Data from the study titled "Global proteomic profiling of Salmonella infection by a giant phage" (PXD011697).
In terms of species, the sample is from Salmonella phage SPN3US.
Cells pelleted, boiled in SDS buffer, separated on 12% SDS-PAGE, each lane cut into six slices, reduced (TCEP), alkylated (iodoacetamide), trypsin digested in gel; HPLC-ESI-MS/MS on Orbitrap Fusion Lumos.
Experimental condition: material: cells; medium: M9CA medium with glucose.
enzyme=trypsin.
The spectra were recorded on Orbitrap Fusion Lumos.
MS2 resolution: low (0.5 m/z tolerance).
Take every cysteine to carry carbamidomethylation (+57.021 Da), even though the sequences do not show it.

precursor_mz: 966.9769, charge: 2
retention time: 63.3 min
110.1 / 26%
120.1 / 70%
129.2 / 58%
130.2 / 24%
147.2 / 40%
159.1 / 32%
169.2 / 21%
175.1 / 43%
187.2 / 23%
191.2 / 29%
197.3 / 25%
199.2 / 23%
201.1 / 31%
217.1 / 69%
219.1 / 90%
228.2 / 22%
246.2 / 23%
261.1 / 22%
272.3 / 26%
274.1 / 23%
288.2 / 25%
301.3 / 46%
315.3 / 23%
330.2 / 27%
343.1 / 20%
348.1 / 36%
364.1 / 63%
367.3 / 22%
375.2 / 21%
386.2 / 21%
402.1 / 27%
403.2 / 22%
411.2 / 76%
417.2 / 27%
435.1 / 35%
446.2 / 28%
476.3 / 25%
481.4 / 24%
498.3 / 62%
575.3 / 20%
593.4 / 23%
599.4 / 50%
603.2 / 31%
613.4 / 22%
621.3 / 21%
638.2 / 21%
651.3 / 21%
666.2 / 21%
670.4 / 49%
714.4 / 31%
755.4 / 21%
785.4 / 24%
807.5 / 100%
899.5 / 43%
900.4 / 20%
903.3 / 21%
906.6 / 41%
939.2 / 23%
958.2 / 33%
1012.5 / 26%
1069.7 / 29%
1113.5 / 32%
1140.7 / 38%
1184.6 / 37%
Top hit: FAESWQATLNATHTEVK [firm, 99%]
Modified residues: none
Chemical formula: C86H129N23O28
Explained intensity: 40%
Backbone bonds with an ion: 15 of 16
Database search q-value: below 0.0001
Precursor neutral mass: 1931.939 Da
Assigned peaks:
| m/z | ion |
|---|---|
| 219.1 | b2 |
| 129.2 | y1-H2O |
| 899.5 | y8 |
| 147.2 | y1 |
| 1184.6 | y11 |
| 348.1 | b3 |
| 435.1 | b4 |
| 958.2 | prec-H2O++ |
| 1113.5 | y10 |
| 159.1 | imm. W |
| 201.1 | b2-H2O |
| 603.2 | b5-H2O |
| 714.4 | y6 |
| 191.2 | a2 |
| 330.2 | b3-H2O |
| 417.2 | b4-H2O |
| 110.1 | imm. H |
| 1012.5 | y9 |
| 476.3 | y4 |
| 785.4 | y7 |
| 246.2 | y2 |
| 228.2 | y2-H2O |
| 613.4 | y5 |
| 375.2 | y3 |
| 903.3 | b8-H2O |
| 621.3 | b5 |
| 900.4 | y8 isotope |